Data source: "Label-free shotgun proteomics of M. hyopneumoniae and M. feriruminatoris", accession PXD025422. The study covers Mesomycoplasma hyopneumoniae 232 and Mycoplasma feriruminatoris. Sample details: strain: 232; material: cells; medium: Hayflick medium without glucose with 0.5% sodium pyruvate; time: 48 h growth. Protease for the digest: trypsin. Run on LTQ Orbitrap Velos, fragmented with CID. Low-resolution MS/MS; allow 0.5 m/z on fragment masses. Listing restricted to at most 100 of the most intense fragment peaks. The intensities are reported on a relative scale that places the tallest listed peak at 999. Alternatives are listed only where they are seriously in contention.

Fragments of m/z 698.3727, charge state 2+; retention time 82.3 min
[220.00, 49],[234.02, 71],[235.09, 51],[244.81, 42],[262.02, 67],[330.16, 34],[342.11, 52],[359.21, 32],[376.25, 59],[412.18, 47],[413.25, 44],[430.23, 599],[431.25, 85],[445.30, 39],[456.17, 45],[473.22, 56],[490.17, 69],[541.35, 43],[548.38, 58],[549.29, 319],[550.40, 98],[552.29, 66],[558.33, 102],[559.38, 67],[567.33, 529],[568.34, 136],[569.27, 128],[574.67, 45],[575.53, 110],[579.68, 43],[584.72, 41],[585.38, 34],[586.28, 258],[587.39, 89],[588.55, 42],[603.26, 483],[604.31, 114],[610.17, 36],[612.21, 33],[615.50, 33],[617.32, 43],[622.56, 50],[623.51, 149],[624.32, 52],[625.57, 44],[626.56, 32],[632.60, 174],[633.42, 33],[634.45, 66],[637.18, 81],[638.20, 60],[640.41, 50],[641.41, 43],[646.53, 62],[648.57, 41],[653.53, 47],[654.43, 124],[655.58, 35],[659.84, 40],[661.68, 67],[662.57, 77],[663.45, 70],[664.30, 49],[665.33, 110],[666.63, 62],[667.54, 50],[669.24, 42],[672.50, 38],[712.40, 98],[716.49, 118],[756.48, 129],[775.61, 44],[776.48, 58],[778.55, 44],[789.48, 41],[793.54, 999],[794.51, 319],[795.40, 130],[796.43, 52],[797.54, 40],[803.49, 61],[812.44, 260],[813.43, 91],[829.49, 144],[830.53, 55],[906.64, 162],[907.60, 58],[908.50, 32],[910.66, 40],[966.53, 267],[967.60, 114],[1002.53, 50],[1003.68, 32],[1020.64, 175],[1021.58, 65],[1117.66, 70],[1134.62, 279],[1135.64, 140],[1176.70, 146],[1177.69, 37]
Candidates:
1. NFNNLIIHPLSN: confident
Precursor error: +0.1 ppm
Explained intensity: 64%
Backbone bonds with an ion: 8 of 11
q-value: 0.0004
Taxon: Mesomycoplasma hyopneumoniae
Measured neutral mass: 1394.731 Da
Specificity: one end was not made by the enzyme
Stretches of unproven order: N1-F2, P9-L10, S11-N12
Ion assignments:
359.21,b3-NH3
376.25,b3
430.23,y4
431.25,y4 isotope
473.22,b4-NH3
490.17,b4
549.29,y5-H2O
550.40,y5-H2O isotope
567.33,y5
568.34,y5 isotope
585.38,b5-H2O
586.28,b5-NH3
587.39,b5-NH3 isotope
603.26,b5
604.31,b5 isotope
632.60,b11 2+ or y11-H2O 2+
716.49,b6
776.48,y7-NH3
793.54,y7
794.51,y7 isotope
812.44,b7-NH3
813.43,b7-NH3 isotope
829.49,b7
830.53,b7 isotope
906.64,y8
907.60,y8 isotope
966.53,b8
967.60,b8 isotope
1002.53,y9-H2O
1020.64,y9
1021.58,y9 isotope
1117.66,y10-NH3
1134.62,y10
1135.64,y10 isotope
1176.70,b10
1177.69,b10 isotope